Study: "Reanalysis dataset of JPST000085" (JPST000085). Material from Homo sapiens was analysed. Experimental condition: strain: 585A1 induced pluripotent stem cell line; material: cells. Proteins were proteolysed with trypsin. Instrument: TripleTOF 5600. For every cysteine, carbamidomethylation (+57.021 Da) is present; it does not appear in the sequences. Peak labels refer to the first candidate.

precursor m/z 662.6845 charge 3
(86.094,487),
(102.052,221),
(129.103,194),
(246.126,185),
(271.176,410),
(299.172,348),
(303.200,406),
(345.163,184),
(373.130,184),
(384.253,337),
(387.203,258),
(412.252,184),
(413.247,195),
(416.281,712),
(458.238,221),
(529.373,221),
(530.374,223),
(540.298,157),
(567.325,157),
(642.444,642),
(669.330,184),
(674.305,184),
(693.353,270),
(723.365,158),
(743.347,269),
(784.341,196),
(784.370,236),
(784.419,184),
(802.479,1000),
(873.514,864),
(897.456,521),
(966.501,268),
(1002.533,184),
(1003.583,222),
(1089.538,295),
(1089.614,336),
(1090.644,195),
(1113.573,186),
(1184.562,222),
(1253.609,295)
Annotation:
ion	m/z
immonium L/I	86.094
y1-H2O	129.103
a4	271.176
b4	299.172
y3	303.200
int(QED)	373.130
int(CLI)	387.203
b5	412.252
y4	416.281
int(ACLI)	458.238
y5	529.373
y6	642.444
b8	784.370
y7	802.479
y8	873.514
b9	897.456
b10-H2O	966.501
y10	1089.614
b12	1184.562
Proposed sequence: AGGILQEDISEACLILGVK
Estimated confidence: 99%
Bonds covered: 10 of 18 | Observed mass: 1985.032 Da | Residues the ladder does not order: A1-I4, Q6-D8, S10-E11, G17-K19